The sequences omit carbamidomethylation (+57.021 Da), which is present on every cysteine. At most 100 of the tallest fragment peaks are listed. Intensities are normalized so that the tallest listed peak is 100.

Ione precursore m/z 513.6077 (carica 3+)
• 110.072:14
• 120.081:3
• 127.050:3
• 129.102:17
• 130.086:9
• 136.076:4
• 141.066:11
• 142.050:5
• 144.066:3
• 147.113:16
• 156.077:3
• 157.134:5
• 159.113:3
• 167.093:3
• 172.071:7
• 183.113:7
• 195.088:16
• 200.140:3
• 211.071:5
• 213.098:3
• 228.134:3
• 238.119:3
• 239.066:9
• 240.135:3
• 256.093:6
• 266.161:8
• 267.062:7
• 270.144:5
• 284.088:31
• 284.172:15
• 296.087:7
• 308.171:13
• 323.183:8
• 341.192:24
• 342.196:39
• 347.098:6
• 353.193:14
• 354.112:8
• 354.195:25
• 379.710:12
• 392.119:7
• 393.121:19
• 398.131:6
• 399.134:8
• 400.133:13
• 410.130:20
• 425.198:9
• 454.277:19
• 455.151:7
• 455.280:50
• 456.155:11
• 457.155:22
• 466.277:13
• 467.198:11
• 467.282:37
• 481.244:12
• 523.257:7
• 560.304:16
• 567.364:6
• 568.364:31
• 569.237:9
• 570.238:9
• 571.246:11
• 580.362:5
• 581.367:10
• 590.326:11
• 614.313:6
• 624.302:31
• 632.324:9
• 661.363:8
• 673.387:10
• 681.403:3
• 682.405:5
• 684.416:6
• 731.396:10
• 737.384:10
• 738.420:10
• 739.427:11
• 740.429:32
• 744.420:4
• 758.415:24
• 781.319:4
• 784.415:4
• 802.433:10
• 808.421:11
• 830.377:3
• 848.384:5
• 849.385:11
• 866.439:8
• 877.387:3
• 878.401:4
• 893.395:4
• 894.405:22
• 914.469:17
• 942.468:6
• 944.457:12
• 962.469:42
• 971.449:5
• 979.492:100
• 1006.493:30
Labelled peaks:
| m/z | ion |
|---|---|
| 147.11 | y1 |
| 523.26 | y5 |
| 624.30 | y6 |
| 737.38 | y7 |
| 808.42 | y8 |
| 632.32 | b6 |
| 731.40 | b7 |
| 802.43 | b8 |
| 129.10 | y1-H2O |
| 130.09 | y1-NH3 |
| 200.14 | y2-H2O |
| 560.30 | y6-CH4SO |
| 673.39 | y7-CH4SO |
| 744.42 | y8-CH4SO |
| 614.31 | b6-H2O |
| 784.42 | b8-H2O |
ID: SKLESSVAITTM[Oxidation]GAK (90%)
Backbone bonds with an ion: 6 of 14; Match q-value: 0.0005; Protein: Outer membrane receptor proteins, mostly Fe transport (SAMN05444388_101690, A0A1M5H4G5); Species: Flavobacterium johnsoniae; Observed mass: 1537.801 Da

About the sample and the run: The sample was sourced from Flavobacterium johnsoniae. Experimental condition: strain: CJ1827 (streptomycin-resistant derivative of ATCC 17061); material: cell lysate; medium: Casitone Yeast Extract (CYE); extract: anti-GFP co-immunoprecipitation after DSSO cross-linking. Cleaved with trypsin. The experiment used Q Exactive Plus as its mass spectrometer. Where isotope peaks gave a fragment's charge, it was converted to its singly charged m/z.